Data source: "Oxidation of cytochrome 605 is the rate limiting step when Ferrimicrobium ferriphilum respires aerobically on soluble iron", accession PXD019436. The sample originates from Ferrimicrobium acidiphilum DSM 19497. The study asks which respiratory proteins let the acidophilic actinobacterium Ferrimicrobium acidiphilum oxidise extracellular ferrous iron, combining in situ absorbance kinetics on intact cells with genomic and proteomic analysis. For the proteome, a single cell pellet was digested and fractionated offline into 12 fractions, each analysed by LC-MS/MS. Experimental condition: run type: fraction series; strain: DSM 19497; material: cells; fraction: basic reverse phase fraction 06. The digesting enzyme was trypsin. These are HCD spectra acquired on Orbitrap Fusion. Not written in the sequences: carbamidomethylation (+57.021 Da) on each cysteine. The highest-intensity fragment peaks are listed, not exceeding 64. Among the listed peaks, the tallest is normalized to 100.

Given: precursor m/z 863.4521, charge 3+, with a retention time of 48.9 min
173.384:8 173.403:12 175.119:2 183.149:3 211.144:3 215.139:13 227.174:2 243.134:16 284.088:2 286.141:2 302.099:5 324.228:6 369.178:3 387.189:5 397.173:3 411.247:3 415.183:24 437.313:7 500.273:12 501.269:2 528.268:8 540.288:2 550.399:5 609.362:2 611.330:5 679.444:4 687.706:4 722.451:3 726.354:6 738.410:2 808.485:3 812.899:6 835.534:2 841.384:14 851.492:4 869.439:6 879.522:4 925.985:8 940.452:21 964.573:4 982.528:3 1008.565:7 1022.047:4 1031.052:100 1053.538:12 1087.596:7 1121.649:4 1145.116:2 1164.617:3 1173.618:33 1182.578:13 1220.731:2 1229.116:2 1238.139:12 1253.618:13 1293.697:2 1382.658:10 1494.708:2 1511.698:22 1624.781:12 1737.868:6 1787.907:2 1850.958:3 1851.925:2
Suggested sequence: IEGDIPILLIEEAEIVDDAEHVR [99%]
Mods: none; Monoisotopic mass: 2587.3381 Da; Intensity explained: 87%; Cleavages seen: 21 of 22; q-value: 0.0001; Protein: Uncharacterized protein (FEAC_12110, A0A0D8FUY0); Position in protein: 40-62; Taxon: Ferrimicrobium acidiphilum; Neutral mass: 2587.334 Da; Order not shown by the fragments: H21-V22
Explained peaks: y1 = 175.119, y3 = 411.247, y4 = 540.288, y5 = 611.330, y6 = 726.354, y7 = 841.384, y8 = 940.452, y9 = 1053.538, y10 = 1182.578, y11 = 1253.618, y12 = 1382.658, y13 = 1511.698, y14 = 1624.781, y14 2+ = 812.899, y15 = 1737.868, y15 2+ = 869.439, y16 = 1850.958, y16 2+ = 925.985, y17 2+ = 982.528, y18 2+ = 1031.052, y19 2+ = 1087.596, y20 2+ = 1145.116, y21 2+ = 1173.618, y22 2+ = 1238.139, b2 = 243.134, b4 = 415.183, b5 = 528.268, b7 = 738.410, b8 = 851.492, b9 = 964.573, y18-H2O 2+ = 1022.047, y21-H2O 2+ = 1164.617, b4-H2O = 397.173, a2 = 215.139, a4 = 387.189, a5 = 500.273, int(IP-CO) = 183.149, int(IP) = 211.144, int(IL) = 227.174, int(EGD-H2O) = 284.088, int(GDI) = 286.141, int(EGD) = 302.099, int(IPI) = 324.228, int(IPIL) = 437.313, int(PILLI) = 550.399, int(PILLIE) = 679.444